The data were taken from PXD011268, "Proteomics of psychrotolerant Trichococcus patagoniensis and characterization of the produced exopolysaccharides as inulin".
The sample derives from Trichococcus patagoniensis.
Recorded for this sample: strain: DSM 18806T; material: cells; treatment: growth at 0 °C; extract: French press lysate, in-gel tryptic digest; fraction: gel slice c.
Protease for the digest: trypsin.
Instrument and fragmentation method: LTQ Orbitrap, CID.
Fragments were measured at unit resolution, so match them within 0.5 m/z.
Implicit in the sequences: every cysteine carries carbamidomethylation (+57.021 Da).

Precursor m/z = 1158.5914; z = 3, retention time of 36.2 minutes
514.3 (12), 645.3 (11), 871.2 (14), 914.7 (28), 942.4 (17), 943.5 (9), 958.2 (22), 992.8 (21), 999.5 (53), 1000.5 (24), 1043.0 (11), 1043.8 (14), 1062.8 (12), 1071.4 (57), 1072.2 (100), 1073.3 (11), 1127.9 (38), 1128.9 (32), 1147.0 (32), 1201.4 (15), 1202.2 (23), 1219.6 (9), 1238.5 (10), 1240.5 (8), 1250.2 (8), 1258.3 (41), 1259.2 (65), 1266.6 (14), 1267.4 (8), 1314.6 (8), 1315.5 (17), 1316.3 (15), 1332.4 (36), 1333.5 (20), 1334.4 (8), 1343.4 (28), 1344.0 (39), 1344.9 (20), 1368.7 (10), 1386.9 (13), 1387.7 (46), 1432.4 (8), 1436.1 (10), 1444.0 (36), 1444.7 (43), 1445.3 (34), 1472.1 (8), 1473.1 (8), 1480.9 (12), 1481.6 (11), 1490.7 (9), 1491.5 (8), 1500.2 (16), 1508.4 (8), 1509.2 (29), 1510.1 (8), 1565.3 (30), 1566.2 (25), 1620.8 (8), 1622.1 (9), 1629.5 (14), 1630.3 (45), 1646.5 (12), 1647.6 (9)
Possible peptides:
1. SKELENSGINFIGTGVSGGEEGALKGPSIMPGGQR | 99%
PTMs: none; Monoisotopic mass: 3472.7256 Da; Share of listed intensity explained: 57%; Cleavages seen: 18 of 34; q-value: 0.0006; Protein: 6-phosphogluconate dehydrogenase, decarboxylating (C8U37_10721, A0A2T5ILF1); Position in protein: 112-146; Precursor neutral mass: 3472.752 Da
Peak assignments: y5 at 514.3, y6 at 645.3, y19^2 at 914.7, y9 at 942.4, y9 isotope at 943.5, b9 at 958.2, y21^2 at 992.8, y10 at 999.5, y10 isotope at 1000.5, y22^2 at 1043.0, y32^3 at 1043.8, y23^2 at 1071.4, b10 at 1072.2, b10 isotope at 1073.3, y24^2 at 1127.9, y25^2 or b11-H2O at 1201.4, b25^2 at 1238.5, y12 at 1240.5, y26^2 at 1258.3, b26^2 at 1266.6, b12 at 1332.4, b12 isotope at 1333.5, y28^2 at 1344.0, y14 at 1368.7, y29^2 at 1386.9, y30^2 at 1444.7, b30^2 at 1480.9, b14 at 1490.7, b14 isotope at 1491.5, y31^2 at 1508.4, y32^2 at 1565.3, y33-H2O^2 at 1620.8, y33^2 or b16-NH3 at 1629.5, b16 at 1646.5, b16 isotope at 1647.6